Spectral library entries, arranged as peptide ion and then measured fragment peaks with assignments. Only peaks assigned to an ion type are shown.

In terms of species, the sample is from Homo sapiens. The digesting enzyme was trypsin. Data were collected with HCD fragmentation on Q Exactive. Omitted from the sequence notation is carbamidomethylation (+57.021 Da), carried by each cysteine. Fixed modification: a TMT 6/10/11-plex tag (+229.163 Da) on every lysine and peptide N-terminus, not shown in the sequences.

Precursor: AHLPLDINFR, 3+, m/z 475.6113
Mz: 110.071 I: 97 label: immonium H
Mz: 120.081 I: 33 label: immonium F
Mz: 158.092 I: 39 label: y1-NH3
Mz: 175.119 I: 92 label: y1
Mz: 183.149 I: 220 label: int(LP-CO)
Mz: 201.123 I: 59 label: int(LD-CO)
Mz: 211.144 I: 44 label: int(LP)
Mz: 219.637 I: 77 label: b2^2+
Mz: 228.134 I: 22 label: int(IN)
Mz: 229.118 I: 37 label: int(LD)
Mz: 230.170 I: 160 label: cleaved tag
Mz: 234.124 I: 33 label: int(NF-CO)
Mz: 262.118 I: 27 label: int(NF)
Mz: 273.213 I: 112 label: a1
Mz: 276.179 I: 25 label: b3^2+
Mz: 301.207 I: 494 label: b1
Mz: 305.161 I: 79 label: y2-NH3
Mz: 322.188 I: 34 label: y2
Mz: 326.171 I: 147 label: int(PLD)
Mz: 343.161 I: 26 label: int(DIN)
Mz: 410.272 I: 293 label: a2
Mz: 419.204 I: 66 label: y3-NH3
Mz: 436.231 I: 76 label: y3
Mz: 438.267 I: 1000 label: b2
Mz: 523.356 I: 96 label: a3
Mz: 549.315 I: 332 label: y4
Mz: 551.351 I: 222 label: b3
Mz: 647.316 I: 21 label: y5-NH3
Mz: 664.342 I: 398 label: y5
Mz: 777.427 I: 274 label: y6
Mz: 874.480 I: 232 label: y7
ID confidence: near certain

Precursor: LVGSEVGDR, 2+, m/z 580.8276
Mz: 158.092 I: 192 label: y1-NH3
Mz: 175.119 I: 907 label: y1
Mz: 230.170 I: 1000 label: cleaved tag
Mz: 273.120 I: 98 label: y2-NH3
Mz: 315.260 I: 295 label: a1
Mz: 330.141 I: 137 label: y3-NH3
Mz: 343.255 I: 448 label: b1
Mz: 442.324 I: 195 label: b2
Mz: 446.236 I: 315 label: y4
Mz: 586.377 I: 162 label: b4
Mz: 687.426 I: 147 label: a5
Mz: 715.421 I: 491 label: b5
Mz: 719.334 I: 222 label: y7
Mz: 814.490 I: 118 label: b6
Mz: 818.402 I: 325 label: y8
Mz: 986.537 I: 219 label: b8
ID confidence: near certain

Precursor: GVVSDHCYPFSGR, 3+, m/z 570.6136
Mz: 110.071 I: 542 label: immonium H
Mz: 133.043 I: 119 label: immonium C(cam)
Mz: 136.076 I: 65 label: immonium Y
Mz: 158.092 I: 48 label: y1-NH3
Mz: 175.119 I: 91 label: y1
Mz: 217.134 I: 73 label: int(PF-CO)
Mz: 230.170 I: 66 label: cleaved tag
Mz: 245.128 I: 47 label: int(PF)
Mz: 282.151 I: 36 label: y5^2+
Mz: 302.146 I: 51 label: y3-NH3
Mz: 319.172 I: 54 label: y3
Mz: 332.161 I: 38 label: int(PFS)
Mz: 358.266 I: 50 label: a2
Mz: 386.261 I: 140 label: b2
Mz: 403.722 I: 46 label: b6-H2O^2+
Mz: 412.728 I: 260 label: b6^2+
Mz: 466.241 I: 77 label: y4
Mz: 485.329 I: 109 label: b3
Mz: 492.743 I: 99 label: b7^2+
Mz: 546.268 I: 94 label: y5-NH3
Mz: 554.351 I: 33 label: b4-H2O
Mz: 563.294 I: 703 label: y5
Mz: 572.362 I: 82 label: b4
Mz: 669.379 I: 40 label: b5-H2O
Mz: 687.389 I: 1000 label: b5
Mz: 726.358 I: 290 label: y6
Mz: 796.453 I: 39 label: a6
Mz: 824.449 I: 86 label: b6
Mz: 886.389 I: 279 label: y7
ID confidence: near certain

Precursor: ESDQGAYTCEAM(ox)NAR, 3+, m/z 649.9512
Mz: 133.043 I: 82 label: immonium C(cam)
Mz: 136.076 I: 882 label: immonium Y
Mz: 175.119 I: 187 label: y1
Mz: 230.171 I: 172 label: cleaved tag
Mz: 237.123 I: 69 label: int(YT-CO)
Mz: 262.086 I: 69 label: int(TC)
Mz: 265.119 I: 67 label: int(YT)
Mz: 359.214 I: 120 label: b1
Mz: 360.199 I: 73 label: y3
Mz: 443.236 I: 69 label: y4-CH4SO
Mz: 446.245 I: 77 label: b2
Mz: 507.236 I: 68 label: y4
Mz: 514.274 I: 304 label: y5-CH4SO
Mz: 561.273 I: 593 label: b3
Mz: 578.271 I: 196 label: y5
Mz: 643.317 I: 286 label: y6-CH4SO
Mz: 689.332 I: 270 label: b4
Mz: 707.315 I: 201 label: y6
Mz: 746.354 I: 1000 label: b5
Mz: 789.396 I: 315 label: a6
Mz: 803.347 I: 433 label: y7-CH4SO
Mz: 817.391 I: 880 label: b6
Mz: 867.345 I: 156 label: y7
Mz: 904.397 I: 387 label: y8-CH4SO
Mz: 968.393 I: 175 label: y8
Mz: 980.455 I: 125 label: b7
Mz: 1067.460 I: 186 label: y9-CH4SO
ID confidence: near certain

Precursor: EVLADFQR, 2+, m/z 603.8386
Mz: 101.071 I: 58 label: immonium Q
Mz: 120.081 I: 283 label: immonium F
Mz: 158.093 I: 96 label: y1-NH3
Mz: 175.119 I: 502 label: y1
Mz: 230.170 I: 301 label: cleaved tag
Mz: 276.135 I: 78 label: int(FQ)
Mz: 286.151 I: 118 label: y2-NH3
Mz: 303.178 I: 43 label: y2
Mz: 331.218 I: 160 label: a1
Mz: 359.213 I: 368 label: b1
Mz: 430.287 I: 104 label: a2
Mz: 433.220 I: 70 label: y3-NH3
Mz: 450.246 I: 926 label: y3
Mz: 458.282 I: 330 label: b2
Mz: 565.273 I: 51 label: y4
Mz: 571.366 I: 318 label: b3
Mz: 636.311 I: 79 label: y5
Mz: 642.405 I: 235 label: b4
Mz: 749.395 I: 126 label: y6
Mz: 757.430 I: 1000 label: b5
Mz: 848.463 I: 216 label: y7
Mz: 876.504 I: 52 label: a6
Mz: 904.499 I: 120 label: b6
ID confidence: near certain